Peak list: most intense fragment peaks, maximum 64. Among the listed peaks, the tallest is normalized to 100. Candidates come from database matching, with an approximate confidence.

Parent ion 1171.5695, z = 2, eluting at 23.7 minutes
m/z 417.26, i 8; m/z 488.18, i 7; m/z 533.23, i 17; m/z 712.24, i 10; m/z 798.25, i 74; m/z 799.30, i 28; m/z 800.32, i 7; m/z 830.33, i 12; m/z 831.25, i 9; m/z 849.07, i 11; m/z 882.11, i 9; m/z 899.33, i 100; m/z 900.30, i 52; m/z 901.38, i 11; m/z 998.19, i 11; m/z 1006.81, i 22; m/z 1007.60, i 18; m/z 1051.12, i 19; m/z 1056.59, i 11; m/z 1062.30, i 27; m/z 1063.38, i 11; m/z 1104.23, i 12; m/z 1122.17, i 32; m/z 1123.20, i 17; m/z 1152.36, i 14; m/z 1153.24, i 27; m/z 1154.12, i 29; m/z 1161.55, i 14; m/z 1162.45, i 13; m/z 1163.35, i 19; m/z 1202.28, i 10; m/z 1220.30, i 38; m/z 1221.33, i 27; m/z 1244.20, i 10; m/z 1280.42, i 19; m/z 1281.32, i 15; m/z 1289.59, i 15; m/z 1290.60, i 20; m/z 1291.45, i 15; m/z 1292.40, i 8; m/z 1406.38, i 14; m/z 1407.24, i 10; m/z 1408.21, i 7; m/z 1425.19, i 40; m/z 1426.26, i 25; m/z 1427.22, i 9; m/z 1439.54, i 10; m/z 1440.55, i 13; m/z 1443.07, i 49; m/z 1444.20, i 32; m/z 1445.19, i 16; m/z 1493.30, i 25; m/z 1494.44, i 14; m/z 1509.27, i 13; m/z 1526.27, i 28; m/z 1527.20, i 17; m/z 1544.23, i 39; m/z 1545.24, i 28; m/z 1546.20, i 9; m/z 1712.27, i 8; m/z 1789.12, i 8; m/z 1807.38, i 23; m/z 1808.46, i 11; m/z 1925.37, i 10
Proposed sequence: MVVFGDSLSDAGTYTPAAAAVGGGK (prob. 99%)
Modified residues: none | Theoretical neutral mass: 2341.1260 Da | Error: -0.7 ppm | Observed mass: 2341.124 Da | Residues whose order the peaks leave open: M1-V2, F4-L8, P16-A19, V21-K25
Ion assignments: {"y11": 899.33, "y10": 798.25, "y11 isotope": 900.30, "b15": 1544.23, "y14": 1220.30, "b11": 1122.17, "y10 isotope": 799.30, "b15-H2O": 1526.27, "b15 isotope": 1545.24, "y12": 1062.30, "y14 isotope": 1221.33, "y17": 1493.30, "y22++": 1006.81, "b13": 1280.42, "y13": 1163.35, "b10": 1051.12, "b11 isotope": 1123.20, "b15-H2O isotope": 1527.20, "b13 isotope": 1281.32, "y16": 1406.38, "y17 isotope": 1494.44, "b11-H2O": 1104.23, "y23++": 1056.59, "y12 isotope": 1063.38, "b8": 849.07, "y14-H2O": 1202.28, "y16 isotope": 1407.24, "y11-NH3": 882.11, "y5": 417.26, "y6": 488.18}

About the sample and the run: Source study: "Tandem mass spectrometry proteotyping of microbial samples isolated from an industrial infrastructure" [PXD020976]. The sample was digested using trypsin. Mass spectrometer used: LTQ Orbitrap. Fragment tolerance: 0.5 m/z.